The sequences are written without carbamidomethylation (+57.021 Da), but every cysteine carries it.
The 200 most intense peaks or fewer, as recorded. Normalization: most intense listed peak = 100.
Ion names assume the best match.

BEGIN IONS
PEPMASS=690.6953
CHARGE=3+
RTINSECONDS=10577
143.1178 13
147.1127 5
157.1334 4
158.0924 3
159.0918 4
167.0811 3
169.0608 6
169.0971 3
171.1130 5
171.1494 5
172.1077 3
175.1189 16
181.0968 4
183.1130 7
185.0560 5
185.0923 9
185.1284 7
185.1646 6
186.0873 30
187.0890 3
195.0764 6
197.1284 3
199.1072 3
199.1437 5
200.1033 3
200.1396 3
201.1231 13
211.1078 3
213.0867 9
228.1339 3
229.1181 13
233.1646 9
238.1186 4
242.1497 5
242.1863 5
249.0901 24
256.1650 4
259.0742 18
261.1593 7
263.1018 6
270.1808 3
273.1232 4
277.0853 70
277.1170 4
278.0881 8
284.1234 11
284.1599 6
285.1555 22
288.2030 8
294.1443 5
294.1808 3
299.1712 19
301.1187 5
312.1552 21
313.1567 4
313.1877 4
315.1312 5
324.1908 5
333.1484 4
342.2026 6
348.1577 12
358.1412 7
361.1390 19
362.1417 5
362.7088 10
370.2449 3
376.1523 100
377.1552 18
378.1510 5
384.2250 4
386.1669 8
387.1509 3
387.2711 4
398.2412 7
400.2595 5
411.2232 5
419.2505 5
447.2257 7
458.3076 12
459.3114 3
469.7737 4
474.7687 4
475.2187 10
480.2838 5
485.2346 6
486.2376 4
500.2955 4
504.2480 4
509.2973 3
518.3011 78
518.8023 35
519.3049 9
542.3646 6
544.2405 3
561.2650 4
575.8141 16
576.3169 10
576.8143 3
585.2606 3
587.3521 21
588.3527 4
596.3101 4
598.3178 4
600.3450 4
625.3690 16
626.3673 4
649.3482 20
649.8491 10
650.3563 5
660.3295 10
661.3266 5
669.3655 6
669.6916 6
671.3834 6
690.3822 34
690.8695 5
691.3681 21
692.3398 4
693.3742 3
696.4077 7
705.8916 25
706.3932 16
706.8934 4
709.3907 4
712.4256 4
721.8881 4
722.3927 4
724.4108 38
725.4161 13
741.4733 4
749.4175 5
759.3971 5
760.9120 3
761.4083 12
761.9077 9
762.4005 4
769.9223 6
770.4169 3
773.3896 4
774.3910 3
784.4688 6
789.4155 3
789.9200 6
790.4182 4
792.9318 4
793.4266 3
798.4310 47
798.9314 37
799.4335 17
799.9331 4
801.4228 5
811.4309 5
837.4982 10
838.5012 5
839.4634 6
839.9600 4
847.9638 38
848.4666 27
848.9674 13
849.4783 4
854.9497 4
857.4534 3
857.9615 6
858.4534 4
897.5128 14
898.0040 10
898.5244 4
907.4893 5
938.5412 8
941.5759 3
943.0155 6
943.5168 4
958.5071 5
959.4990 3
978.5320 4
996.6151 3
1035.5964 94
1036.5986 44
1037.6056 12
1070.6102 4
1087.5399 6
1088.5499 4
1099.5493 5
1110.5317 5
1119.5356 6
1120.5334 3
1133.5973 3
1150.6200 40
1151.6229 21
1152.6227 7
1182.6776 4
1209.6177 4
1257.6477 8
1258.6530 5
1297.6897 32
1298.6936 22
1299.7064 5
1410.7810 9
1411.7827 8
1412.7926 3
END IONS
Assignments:
175.12: y1 +R
288.20: y2 +L
387.27: y3 +V
458.31: y4 +A
587.35: y5 +E
294.18: y5 2+
724.41: y6 +H
362.71: y6 2+
837.50: y7 +L
419.25: y7 2+
938.54: y8 +T
469.77: y8 2+
1035.60: y9 +P
518.30: y9 2+
1150.62: y10 +D
575.81: y10 2+
1297.69: y11 +F
649.35: y11 2+
1410.78: y12 +L
705.89: y12 2+
769.92: y13 2+ +Q
798.43: y14 2+ +G
847.96: y15 2+ +V
277.09: b2 +M[+15.9949]E
376.15: b3 +V
475.22: b4 +V
773.39: b7 +GQL
158.09: y1-NH3
370.24: y3-NH3
509.30: y9-H2O 2+
1133.60: y10-NH3
760.91: y13-H2O 2+
761.41: y13-NH3 2+
789.92: y14-NH3 2+
213.09: b2-CH4SO
259.07: b2-H2O
312.16: b3-CH4SO
358.14: b3-H2O
411.22: b4-CH4SO
709.39: b7-CH4SO
249.09: a2
348.16: a3
447.23: a4
669.37: precursor-CH4SO 3+
143.12: AV-CO internal
171.11: AV internal
171.15: VV-CO internal
181.10: PT-H2O internal
186.09: GQ internal
199.11: PT internal
199.14: VV internal
201.12: EV-CO internal
211.11: EV-H2O internal
229.12: EV internal
233.16: LF-CO internal
242.15: QL internal
256.17: VVG internal
261.16: LF internal
263.10: FD internal
285.16: VGQ internal
299.17: GQL internal
384.23: VVGQ internal
398.24: VGQL internal
504.25: QLFD internal
187.09: GQ internal isotope
278.09: b2 isotope
313.16: b3-CH4SO isotope
377.16: b3 isotope
459.31: y4 isotope
518.80: y9 2+ isotope
519.30: y9 2+ 2nd isotope
576.32: y10 2+ isotope
576.81: y10 2+ 2nd isotope
588.35: y5 isotope
649.85: y11 2+ isotope
650.36: y11 2+ 2nd isotope
706.39: y12 2+ isotope
706.89: y12 2+ 2nd isotope
725.42: y6 isotope
761.91: y13-NH3 2+ isotope
770.42: y13 2+ isotope
774.39: b7 isotope
790.42: y14-NH3 2+ isotope
798.93: y14 2+ isotope
799.43: y14 2+ 2nd isotope
799.93: y14 2+ 3rd isotope
838.50: y7 isotope
848.47: y15 2+ isotope
848.97: y15 2+ 2nd isotope
1036.60: y9 isotope
1037.61: y9 2nd isotope
1151.62: y10 isotope
1152.62: y10 2nd isotope
1298.69: y11 isotope
1299.71: y11 2nd isotope
1411.78: y12 isotope
1412.79: y12 2nd isotope
Top hit: M[+15.9949]EVVGQLFDPTLHEAVLR (prob. 0.99)
PTMs: oxidation on M1
Formula: C92H148N24O28S
Calculated mass: 2069.0616 Da
Precursor mass error: +1.2 ppm
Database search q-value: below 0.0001
Precursor neutral mass: 2069.064 Da
Stretches of unproven order: M1-E2

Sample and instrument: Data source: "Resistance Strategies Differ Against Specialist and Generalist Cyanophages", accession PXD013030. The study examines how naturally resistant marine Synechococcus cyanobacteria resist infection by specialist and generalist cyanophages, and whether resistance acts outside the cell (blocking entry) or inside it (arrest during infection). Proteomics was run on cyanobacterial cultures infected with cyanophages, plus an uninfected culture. Recorded for this sample: organism: Synechococcus; treatment: cyanophage infection. The protein sample was treated with trypsin for digestion. Recorded with HCD fragmentation (instrument: Q Exactive).